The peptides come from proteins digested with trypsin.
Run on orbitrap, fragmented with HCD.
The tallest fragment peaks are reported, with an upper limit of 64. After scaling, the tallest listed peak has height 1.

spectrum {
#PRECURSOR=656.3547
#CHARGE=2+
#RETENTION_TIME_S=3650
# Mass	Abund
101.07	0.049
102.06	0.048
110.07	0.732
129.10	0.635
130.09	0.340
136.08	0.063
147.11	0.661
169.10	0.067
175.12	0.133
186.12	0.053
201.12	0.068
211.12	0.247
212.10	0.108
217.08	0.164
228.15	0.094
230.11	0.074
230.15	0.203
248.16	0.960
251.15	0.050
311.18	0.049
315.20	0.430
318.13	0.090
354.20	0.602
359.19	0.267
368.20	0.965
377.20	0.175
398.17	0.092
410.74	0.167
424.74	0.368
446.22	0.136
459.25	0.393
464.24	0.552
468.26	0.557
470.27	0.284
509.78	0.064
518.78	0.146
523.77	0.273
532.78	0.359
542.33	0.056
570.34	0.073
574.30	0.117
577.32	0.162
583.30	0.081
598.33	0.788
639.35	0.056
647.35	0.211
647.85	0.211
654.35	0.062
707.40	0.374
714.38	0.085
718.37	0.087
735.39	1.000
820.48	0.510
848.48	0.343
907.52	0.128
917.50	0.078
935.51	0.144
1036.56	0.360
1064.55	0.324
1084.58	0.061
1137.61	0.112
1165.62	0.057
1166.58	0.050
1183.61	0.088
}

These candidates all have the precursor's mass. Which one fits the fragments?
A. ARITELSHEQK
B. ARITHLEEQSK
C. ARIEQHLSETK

C: ARIEQHLSETK.

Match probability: 99%
Peak annotations:
m/z 101.07: imm(Q)
m/z 102.06: imm(E)
m/z 110.07: imm(H)
m/z 129.10: y1-H2O
m/z 130.09: y1-NH3
m/z 147.11: y1
m/z 201.12: int LS
m/z 211.12: b2-NH3
m/z 217.08: int SE
m/z 228.15: b2
m/z 230.15: y2-H2O
m/z 248.16: y2
m/z 251.15: int HL
m/z 318.13: int SET
m/z 359.19: y3-H2O
m/z 368.20: b6^2
m/z 377.20: y3
m/z 424.74: b7^2
m/z 446.22: y4-H2O
m/z 459.25: b8-H2O^2
m/z 464.24: y4
m/z 468.26: b8^2
m/z 470.27: b4
m/z 523.77: b9-H2O^2
m/z 532.78: b9^2
m/z 570.34: a5
m/z 574.30: b10-H2O^2
m/z 577.32: y5
m/z 583.30: b10^2
m/z 598.33: b5
m/z 647.35: parent-H2O^2
m/z 647.85: parent-NH3^2
m/z 707.40: a6
m/z 714.38: y6
m/z 718.37: b6-NH3
m/z 735.39: b6
m/z 820.48: a7
m/z 848.48: b7
m/z 907.52: a8
m/z 917.50: b8-H2O
m/z 935.51: b8
m/z 1036.56: a9
m/z 1064.55: b9
m/z 1084.58: y9